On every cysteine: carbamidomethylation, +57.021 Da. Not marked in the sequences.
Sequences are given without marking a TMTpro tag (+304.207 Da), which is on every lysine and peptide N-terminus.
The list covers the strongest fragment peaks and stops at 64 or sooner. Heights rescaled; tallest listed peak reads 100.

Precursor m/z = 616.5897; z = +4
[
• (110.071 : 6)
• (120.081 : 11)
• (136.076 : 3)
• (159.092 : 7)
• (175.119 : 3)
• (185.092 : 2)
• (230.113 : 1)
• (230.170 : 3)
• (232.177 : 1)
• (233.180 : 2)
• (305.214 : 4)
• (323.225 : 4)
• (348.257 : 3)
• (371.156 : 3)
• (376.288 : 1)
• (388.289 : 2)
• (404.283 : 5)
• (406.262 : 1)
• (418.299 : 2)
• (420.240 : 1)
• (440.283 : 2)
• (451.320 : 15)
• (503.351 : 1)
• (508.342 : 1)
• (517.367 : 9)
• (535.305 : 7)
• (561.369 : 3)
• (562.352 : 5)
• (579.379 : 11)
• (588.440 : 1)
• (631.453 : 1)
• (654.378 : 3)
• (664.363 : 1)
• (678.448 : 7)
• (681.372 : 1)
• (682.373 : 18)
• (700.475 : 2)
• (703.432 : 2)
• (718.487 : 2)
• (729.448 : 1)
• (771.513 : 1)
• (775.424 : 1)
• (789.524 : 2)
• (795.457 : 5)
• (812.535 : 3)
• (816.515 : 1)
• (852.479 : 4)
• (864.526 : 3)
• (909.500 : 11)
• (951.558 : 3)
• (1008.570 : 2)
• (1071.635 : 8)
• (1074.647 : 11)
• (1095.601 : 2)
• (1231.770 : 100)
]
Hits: {"TEFIGGVSSTTQSWVQK": "99%"}
Mods: only the fixed ones
Error: -0.2 ppm
Precursor neutral mass: 2462.330 Da
Termini: one end was not made by the enzyme
Order not fixed by the main ion series: S9-Q12
Assigned peaks: 120.081 F immonium, 159.092 W immonium, 305.214 whole tag, 406.262 b1, 451.320 y1, 535.305 b2, 561.369 y2-H2O, 562.352 y2-NH3, 579.379 y2, 654.378 a3, 664.363 b3-H2O, 678.448 y3, 682.373 b3, 795.457 b4, 852.479 b5, 864.526 y4, 909.500 b6, 951.558 y5, 1008.570 b7, 1095.601 b8

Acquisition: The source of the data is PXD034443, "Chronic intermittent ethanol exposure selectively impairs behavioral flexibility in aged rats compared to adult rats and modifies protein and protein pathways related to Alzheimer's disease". The sample analysed here came from Rattus norvegicus. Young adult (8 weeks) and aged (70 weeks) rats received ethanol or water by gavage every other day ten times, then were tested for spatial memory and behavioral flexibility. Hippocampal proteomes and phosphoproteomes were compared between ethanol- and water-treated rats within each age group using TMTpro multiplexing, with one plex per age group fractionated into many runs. Sample details: material: hippocampus; time: aged (70 weeks old at start); tmt mix: ethanol gavage and water gavage rats; fraction: 11. Cleaved with trypsin. Instrument of acquisition: Q Exactive HF.